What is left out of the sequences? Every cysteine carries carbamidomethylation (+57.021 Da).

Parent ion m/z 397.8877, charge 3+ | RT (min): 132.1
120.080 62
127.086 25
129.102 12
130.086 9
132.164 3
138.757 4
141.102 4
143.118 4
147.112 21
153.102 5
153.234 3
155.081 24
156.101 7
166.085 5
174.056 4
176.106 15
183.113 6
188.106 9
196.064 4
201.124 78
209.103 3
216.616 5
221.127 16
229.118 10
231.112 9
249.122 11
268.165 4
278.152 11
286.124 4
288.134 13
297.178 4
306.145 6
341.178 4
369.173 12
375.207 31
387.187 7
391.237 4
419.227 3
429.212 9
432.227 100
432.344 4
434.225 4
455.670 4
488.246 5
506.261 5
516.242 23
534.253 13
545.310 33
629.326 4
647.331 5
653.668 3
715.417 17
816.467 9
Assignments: 147.112: y1 +K; 278.152: y2 +M; 375.207: y3 +P; 188.106: y3^2+; 432.227: y4 +G; 216.616: y4^2+; 545.310: y5 +I; 715.417: y7 +GL; 816.467: y8 +T; 229.118: b2 +DI; 534.253: b5 +FTG; 647.331: b6 +L; 129.102: y1-H2O; 130.086: y1-NH3; 516.242: b5-H2O; 629.326: b6-H2O; 201.124: a2; 506.261: a5; 127.086: int(GP-CO); 155.081: int(GP); 221.127: int(FT-CO); 231.112: int(FT-H2O); 249.122: int(FT); 268.165: int(IGP); 288.134: int(FTG-H2O); 306.145: int(FTG); 419.227: int(IFTG); 120.080: immonium F
Possible sequences: {"DIFTGLIGPMK": 0.99}
Chemical formula: C55H90N12O15S; Calculated monoisotopic mass: 1190.6369 Da; Error: +3.6 ppm; Cleavages seen: 9 of 10; Organism: Homo sapiens; Precursor neutral mass: 1190.641 Da; Residues the ladder does not order: D1-I2

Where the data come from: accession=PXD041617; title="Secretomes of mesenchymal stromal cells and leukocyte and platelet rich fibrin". The specimen is from Homo sapiens. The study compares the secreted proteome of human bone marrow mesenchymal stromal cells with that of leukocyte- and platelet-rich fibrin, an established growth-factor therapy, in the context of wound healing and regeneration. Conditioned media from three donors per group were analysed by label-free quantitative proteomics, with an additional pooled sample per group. Proteins were proteolysed with trypsin. Instrument and fragmentation method: LTQ Orbitrap Elite, HCD.